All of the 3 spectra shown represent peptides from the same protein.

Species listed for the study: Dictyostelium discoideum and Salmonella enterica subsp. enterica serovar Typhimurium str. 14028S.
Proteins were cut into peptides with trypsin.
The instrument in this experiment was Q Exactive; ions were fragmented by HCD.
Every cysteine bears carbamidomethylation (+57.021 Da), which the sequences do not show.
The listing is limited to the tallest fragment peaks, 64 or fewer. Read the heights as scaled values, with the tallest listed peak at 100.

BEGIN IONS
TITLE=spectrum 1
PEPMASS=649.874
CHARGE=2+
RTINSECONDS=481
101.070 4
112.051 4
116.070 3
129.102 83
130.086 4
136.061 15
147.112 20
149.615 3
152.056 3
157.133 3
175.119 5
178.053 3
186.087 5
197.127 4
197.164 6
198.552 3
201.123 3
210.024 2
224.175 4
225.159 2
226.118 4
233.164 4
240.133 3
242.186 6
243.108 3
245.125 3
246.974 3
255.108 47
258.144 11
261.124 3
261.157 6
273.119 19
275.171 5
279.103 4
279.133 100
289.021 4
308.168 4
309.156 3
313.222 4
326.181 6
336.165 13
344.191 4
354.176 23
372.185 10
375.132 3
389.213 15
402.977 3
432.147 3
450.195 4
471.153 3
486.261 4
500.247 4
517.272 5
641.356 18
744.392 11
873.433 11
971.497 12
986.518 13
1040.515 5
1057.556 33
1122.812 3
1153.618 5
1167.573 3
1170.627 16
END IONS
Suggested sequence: KLALENLQNQK (near certain, 99%)
Identified fragments: 101.070: Imm-Q, 129.102: y1-H2O, 130.086: y1-NH3, 147.112: y1, 224.175: b2-H2O, 225.159: b2-NH3, 242.186: b2, 258.144: y2-NH3, 275.171: y2, 313.222: b3, 372.185: y3-NH3, 389.213: y3, 500.247: y4-NH3, 517.272: y4, 641.356: parent-NH3++, 744.392: y6, 873.433: y7, 986.518: y8, 1057.556: y9, 1153.618: y10-NH3

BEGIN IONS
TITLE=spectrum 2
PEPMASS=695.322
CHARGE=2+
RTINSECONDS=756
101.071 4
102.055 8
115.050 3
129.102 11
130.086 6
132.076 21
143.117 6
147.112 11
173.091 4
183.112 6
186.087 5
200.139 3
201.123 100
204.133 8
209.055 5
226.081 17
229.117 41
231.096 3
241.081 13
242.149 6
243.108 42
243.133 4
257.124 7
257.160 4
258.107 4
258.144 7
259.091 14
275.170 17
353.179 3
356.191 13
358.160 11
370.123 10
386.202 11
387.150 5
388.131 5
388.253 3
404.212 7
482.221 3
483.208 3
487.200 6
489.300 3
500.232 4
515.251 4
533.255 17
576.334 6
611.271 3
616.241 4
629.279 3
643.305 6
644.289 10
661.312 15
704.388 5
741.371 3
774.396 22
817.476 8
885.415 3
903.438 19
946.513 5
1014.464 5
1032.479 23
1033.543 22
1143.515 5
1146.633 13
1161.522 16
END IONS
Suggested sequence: DLEEELQEEQK (near certain, 99%)
Identified fragments: 101.071: Imm-Q, 102.055: Imm-E, 129.102: y1-H2O, 130.086: y1-NH3, 147.112: y1, 201.123: a2, 229.117: b2, 231.096: internal EE-CO, 241.081: internal EE-H2O, 242.149: internal LQ, 243.133: internal LE, 257.160: y2-H2O, 258.107: internal QE, 258.144: y2-NH3, 259.091: internal EE, 275.170: y2, 358.160: b3, 370.123: internal EEE-H2O, 386.202: y3-H2O, 387.150: internal QEE, 388.131: internal EEE, 404.212: y3, 487.200: b4, 500.232: internal EELQ, 533.255: y4, 616.241: b5, 643.305: y5-H2O, 644.289: y5-NH3, 661.312: y5, 774.396: y6, 903.438: y7, 1014.464: y8-H2O, 1032.479: y8, 1143.515: y9-H2O, 1161.522: y9

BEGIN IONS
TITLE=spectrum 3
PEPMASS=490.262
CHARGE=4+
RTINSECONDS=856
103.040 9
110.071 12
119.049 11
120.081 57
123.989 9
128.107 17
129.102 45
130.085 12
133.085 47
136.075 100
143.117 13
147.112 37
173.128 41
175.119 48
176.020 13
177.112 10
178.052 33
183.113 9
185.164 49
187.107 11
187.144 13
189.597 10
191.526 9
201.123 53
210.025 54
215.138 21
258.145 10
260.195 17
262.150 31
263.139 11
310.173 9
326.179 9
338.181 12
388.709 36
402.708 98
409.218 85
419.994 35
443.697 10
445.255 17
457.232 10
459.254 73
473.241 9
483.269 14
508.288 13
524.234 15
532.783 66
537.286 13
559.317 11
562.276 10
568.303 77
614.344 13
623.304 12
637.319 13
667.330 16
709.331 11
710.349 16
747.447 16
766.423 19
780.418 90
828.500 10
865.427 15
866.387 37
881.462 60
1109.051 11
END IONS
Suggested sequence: RNEVAPHIFAISDVAYR (near certain, 99%)
Identified fragments: 110.071: Imm-H, 120.081: Imm-F, 136.075: Imm-Y, 175.119: y1, 338.181: y2, 402.708: b7++, 409.218: y3, 459.254: b8++, 508.288: y4, 532.783: b9++, 568.303: b10++, 710.349: y6

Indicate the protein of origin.
Myosin-2 heavy chain (mhcA, P08799, Dictyostelium discoideum).